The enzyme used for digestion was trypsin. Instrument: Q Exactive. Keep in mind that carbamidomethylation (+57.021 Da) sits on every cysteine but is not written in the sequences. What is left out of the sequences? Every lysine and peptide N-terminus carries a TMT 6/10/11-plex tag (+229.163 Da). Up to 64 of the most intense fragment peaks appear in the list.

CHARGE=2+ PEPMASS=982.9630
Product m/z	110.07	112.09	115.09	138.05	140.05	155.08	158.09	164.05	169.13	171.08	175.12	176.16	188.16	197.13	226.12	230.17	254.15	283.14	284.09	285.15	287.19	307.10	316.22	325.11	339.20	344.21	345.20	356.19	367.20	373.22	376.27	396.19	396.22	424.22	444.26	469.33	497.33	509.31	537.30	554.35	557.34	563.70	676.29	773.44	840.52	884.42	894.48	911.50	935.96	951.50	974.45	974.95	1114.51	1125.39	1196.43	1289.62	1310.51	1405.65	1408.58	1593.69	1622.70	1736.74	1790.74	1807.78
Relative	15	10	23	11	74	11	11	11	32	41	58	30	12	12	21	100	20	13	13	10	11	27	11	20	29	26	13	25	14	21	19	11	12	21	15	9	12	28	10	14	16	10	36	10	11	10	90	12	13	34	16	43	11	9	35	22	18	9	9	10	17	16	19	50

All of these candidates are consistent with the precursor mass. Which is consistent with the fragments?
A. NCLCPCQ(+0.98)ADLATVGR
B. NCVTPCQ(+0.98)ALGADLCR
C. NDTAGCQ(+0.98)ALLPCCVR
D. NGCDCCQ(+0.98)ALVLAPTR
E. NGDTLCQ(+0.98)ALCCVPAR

The answer is D. Totals of matched b and y ions: 2 for A, 2 for B, 3 for C, 11 for D and 3 for E.

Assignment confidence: secure
Peaks accounted for: 112.09 immonium R-NH3; 158.09 y1-NH3; 175.12 y1; 230.17 intact tag; 316.22 a1; 344.21 b1; 356.19 y3-NH3; 373.22 y3; 444.26 y4; 557.34 y5; 676.29 b4; 840.52 y8; 974.45 precursor-NH3^2; 1125.39 b7; 1196.43 b8; 1289.62 y11; 1408.58 b10